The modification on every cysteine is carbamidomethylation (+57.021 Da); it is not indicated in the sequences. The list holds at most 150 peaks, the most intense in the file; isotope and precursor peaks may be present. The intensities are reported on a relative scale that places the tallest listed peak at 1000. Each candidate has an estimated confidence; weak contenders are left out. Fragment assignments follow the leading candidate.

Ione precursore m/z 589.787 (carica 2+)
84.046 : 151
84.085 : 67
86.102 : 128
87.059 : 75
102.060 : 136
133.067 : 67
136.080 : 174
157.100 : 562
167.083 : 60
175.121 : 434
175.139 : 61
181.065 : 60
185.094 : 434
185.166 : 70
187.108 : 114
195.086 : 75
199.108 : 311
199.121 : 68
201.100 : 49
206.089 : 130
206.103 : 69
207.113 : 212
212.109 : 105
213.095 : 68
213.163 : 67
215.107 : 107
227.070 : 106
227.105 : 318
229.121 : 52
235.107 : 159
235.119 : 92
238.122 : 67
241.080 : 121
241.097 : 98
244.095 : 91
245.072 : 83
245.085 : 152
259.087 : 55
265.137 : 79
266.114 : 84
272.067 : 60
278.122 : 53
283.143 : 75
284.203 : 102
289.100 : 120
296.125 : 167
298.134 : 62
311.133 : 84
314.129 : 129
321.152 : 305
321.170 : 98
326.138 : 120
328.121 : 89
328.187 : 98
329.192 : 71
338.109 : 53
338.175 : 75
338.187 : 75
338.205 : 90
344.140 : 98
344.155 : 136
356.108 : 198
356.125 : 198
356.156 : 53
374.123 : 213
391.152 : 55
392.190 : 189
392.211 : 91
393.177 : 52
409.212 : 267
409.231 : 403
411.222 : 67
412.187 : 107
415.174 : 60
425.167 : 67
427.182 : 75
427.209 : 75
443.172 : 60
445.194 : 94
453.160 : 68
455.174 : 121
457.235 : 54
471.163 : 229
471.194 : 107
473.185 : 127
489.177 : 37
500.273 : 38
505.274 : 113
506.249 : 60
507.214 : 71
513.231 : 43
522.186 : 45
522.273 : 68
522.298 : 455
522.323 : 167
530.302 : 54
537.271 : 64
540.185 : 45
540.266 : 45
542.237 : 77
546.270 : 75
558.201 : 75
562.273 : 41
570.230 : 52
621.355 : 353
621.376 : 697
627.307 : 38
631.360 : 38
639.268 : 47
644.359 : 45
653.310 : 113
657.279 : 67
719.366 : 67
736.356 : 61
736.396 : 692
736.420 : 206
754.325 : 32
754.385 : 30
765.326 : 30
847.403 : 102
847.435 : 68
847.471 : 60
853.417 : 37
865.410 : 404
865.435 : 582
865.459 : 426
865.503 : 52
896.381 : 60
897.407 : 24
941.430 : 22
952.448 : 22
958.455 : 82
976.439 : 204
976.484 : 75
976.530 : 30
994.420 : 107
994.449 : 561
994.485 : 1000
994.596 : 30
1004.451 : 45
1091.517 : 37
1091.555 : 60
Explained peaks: 175.121 [y1 +R], 338.187 [y2 +Y], 409.212 [y3 +A], 522.298 [y4 +I], 621.376 [y5 +V], 736.396 [y6 +D], 865.435 [y7 +E], 994.485 [y8 +E], 1091.517 [y9 +P], 546.270 [y9++], 185.094 [b2 +SP], 314.129 [b3 +E], 443.172 [b4 +E], 558.201 [b5 +D], 657.279 [b6 +V], 1004.451 [b9 +IAY], 321.152 [y2-NH3], 392.190 [y3-NH3], 505.274 [y4-NH3], 719.366 [y6-NH3], 847.435 [y7-H2O], 976.484 [y8-H2O], 537.271 [y9-H2O++], 167.083 [b2-H2O], 296.125 [b3-H2O], 425.167 [b4-H2O], 540.185 [b5-H2O], 639.268 [b6-H2O], 157.100 [a2], 328.187 [int. DVI], 473.185 [int. EEDV]
First choice: SPEEDVIAYR, probability 99%
Molecular formula: C51H79N13O19; Calculated monoisotopic mass: 1177.5615 Da; Explained intensity: 38%; Cleavages seen: 9 of 9; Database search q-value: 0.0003

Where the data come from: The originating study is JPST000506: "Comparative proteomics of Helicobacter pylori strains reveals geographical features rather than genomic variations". Sample conditions: organism: Helicobacter pylori. The peptides come from proteins digested with trypsin.